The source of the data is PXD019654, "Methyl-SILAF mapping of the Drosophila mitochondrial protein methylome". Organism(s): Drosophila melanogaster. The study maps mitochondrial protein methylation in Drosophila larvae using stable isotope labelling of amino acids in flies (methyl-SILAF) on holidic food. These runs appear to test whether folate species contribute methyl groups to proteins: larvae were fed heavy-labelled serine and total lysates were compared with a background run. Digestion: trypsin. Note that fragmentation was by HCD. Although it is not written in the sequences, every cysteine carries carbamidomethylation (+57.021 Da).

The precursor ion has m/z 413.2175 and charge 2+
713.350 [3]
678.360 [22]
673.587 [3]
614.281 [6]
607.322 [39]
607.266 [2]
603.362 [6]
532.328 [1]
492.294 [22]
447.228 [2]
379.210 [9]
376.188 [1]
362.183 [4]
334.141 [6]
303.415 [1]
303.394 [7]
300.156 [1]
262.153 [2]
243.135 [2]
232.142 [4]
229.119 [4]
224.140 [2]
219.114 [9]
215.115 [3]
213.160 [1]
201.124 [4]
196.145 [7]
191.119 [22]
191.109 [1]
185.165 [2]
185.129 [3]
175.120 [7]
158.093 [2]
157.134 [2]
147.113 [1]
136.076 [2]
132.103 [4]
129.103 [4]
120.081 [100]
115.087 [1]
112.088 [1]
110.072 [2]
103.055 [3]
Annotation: 112.09 R-NH3 immonium; 120.08 F immonium; 158.09 y1-NH3; 175.12 y1; 191.12 a2; 201.12 internal DL-CO; 215.12 y2-NH3; 219.11 b2; 229.12 internal DL; 232.14 y2; 300.16 internal ADL; 334.14 b3; 362.18 y3-NH3; 376.19 internal DLF; 379.21 y3; 447.23 b4; 492.29 y4; 607.32 y5; 678.36 y6
Candidate peptides:
* FADLFGR | 99%
Mods: none
Calculated monoisotopic mass: 824.4181 Da
Explained intensity: 79%
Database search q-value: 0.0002